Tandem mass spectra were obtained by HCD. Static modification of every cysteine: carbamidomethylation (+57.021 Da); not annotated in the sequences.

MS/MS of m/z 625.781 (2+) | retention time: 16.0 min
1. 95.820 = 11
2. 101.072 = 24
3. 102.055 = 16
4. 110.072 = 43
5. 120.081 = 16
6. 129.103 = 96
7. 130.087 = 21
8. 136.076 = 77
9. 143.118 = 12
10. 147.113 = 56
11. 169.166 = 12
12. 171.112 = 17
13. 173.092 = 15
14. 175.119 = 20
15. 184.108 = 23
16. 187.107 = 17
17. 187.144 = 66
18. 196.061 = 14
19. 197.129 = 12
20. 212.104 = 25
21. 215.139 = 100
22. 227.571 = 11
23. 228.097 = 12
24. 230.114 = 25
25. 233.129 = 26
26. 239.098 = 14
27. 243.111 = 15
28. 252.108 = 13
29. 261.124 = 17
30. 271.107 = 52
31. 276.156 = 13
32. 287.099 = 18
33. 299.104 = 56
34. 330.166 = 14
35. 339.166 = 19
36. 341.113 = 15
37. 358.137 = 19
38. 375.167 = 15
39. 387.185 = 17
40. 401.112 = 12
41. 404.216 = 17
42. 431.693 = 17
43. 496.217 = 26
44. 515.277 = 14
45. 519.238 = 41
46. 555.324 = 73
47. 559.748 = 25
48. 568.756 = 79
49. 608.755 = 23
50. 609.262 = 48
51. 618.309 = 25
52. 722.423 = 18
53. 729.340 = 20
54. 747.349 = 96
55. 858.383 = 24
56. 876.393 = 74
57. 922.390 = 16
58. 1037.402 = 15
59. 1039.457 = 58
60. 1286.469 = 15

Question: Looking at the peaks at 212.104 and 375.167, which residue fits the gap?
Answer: Measured gap 163.063 versus residue mass 163.063: a match to tyrosine (Y).

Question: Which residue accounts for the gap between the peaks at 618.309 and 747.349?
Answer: The gap comes to 129.040. The residue that fits is glutamate (E), residue mass 129.043.

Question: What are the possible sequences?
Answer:
* NPYEEVDQEK - firm

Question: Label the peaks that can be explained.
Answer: y6 = 747.349 | y1-H2O = 129.103 | y9^2 = 568.756 | imm Y = 136.076 | y7 = 876.393 | y8 = 1039.457 | y1 = 147.113 | y4 = 519.238 | int PY-CO = 233.129 | y9-H2O^2 = 559.748 | y5 = 618.309 | b2 = 212.104 | y7-H2O = 858.383 | imm Q = 101.072 | a2 = 184.108 | y1-NH3 = 130.087 | y6-H2O = 729.340 | b3-NH3 = 358.137 | int PY = 261.124 | y3-NH3 = 387.185 | y3 = 404.216 | imm E = 102.055 | b3 = 375.167 | y2 = 276.156

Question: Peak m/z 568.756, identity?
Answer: The peak at m/z 568.756 comes from y9^2, that is, the last 9 residues (PYEEVDQEK), charge 2+.

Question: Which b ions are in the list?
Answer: b2 and b3.

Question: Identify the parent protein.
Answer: Mitochondrial genome maintenance exonuclease 1 (MGME1, Q9BQP7), residues 42 to 51.